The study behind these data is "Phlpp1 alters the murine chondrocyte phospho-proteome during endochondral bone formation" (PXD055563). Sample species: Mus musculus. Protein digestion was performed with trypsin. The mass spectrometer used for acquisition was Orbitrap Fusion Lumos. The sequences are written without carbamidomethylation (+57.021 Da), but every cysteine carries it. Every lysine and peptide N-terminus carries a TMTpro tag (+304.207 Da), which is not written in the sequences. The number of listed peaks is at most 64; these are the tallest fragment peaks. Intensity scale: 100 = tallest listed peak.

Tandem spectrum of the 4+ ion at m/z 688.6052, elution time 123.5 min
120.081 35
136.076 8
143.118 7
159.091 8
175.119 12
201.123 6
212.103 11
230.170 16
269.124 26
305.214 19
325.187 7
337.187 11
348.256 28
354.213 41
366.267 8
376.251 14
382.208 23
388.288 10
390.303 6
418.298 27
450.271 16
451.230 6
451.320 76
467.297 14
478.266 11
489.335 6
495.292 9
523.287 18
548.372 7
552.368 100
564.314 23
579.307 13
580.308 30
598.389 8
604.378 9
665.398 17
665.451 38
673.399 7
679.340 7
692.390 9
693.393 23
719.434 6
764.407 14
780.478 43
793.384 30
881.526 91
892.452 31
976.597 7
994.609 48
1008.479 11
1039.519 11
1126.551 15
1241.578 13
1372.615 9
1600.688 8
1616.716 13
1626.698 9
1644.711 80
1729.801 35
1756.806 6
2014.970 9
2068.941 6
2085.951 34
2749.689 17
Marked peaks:
- Imm-F, 120.08
- Imm-W, 159.09
- int(PN), 212.10
- int(GPN), 269.12
- cleaved tag, 305.21
- int(PNI), 325.19
- int(GPNI), 382.21
- a1+, 390.30
- b1+, 418.30
- y1+, 451.32
- y2+, 552.37
- b2+, 604.38
- y3+, 665.45
- b3+, 764.41
- y4+, 780.48
- y5+, 881.53
- y14++, 892.45
- y6-H2O+, 976.60
- y6+, 994.61
- a12+, 1616.72
- b12-H2O+, 1626.70
- b12+, 1644.71
- b16-H2O+, 2068.94
Proposed sequence: IWCFGPDGTGPNILTDITK + a calcium ion in place of two protons (+37.947 Da) (site open)
Match confidence: 0.90
Competing matches: -
Organism: Mus musculus; Observed mass: 2750.392 Da